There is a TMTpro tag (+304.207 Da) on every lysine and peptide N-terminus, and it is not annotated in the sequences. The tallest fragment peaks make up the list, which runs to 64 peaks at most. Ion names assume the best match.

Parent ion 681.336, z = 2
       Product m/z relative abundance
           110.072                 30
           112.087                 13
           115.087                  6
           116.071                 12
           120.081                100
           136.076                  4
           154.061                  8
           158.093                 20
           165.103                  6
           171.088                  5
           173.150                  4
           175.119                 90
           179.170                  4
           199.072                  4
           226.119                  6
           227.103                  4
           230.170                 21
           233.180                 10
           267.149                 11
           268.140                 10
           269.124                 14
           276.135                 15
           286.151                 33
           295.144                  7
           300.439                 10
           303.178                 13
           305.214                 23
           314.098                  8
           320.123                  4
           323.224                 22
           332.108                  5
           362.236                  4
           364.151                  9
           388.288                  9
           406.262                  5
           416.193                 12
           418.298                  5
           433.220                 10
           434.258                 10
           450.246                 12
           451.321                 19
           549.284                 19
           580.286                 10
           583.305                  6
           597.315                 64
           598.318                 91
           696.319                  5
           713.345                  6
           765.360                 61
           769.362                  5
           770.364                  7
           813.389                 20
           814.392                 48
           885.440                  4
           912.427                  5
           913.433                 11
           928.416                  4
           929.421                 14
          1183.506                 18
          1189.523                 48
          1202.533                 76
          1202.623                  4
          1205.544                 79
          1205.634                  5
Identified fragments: y1 = 175.119, y2 = 303.178, y3 = 450.246, y4 = 597.315, y6 = 813.389, y7 = 928.416, b1 = 434.258, b2 = 549.284, b4 = 765.360, b5 = 912.427, y1-NH3 = 158.093, y2-NH3 = 286.151, y3-NH3 = 433.220, y4-NH3 = 580.286, a1 = 406.262, int. DTD-H2O = 314.098, int. DTD = 332.108, int. TDF = 364.151, imm(R-NH3) = 112.087, imm(F) = 120.081, whole tag = 305.214
Likeliest peptide: EDTDFFQR - secure
Molecular formula: C54[13C]7H89N13[15N]2O20
Explained intensity: 44%
Backbone bonds with an ion: 6 of 7
Source protein: Complex I intermediate-associated protein 30, mitochondrial (NDUFAF1, Q9Y375)
Species: Homo sapiens
Measured neutral mass: 1360.657 Da
Order not shown by the fragments: T3-D4

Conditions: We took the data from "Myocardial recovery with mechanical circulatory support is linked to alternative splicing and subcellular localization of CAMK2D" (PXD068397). Species: Homo sapiens. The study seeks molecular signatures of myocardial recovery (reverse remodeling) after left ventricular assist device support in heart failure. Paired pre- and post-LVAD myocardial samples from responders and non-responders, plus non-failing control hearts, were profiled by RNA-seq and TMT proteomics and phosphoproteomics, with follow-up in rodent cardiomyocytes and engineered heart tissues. Protease for the digest: trypsin. The instrument in this experiment was Q Exactive HF-X. These are deconvoluted peaks, so an ion of higher charge, the precursor included, can appear at its 1+ m/z.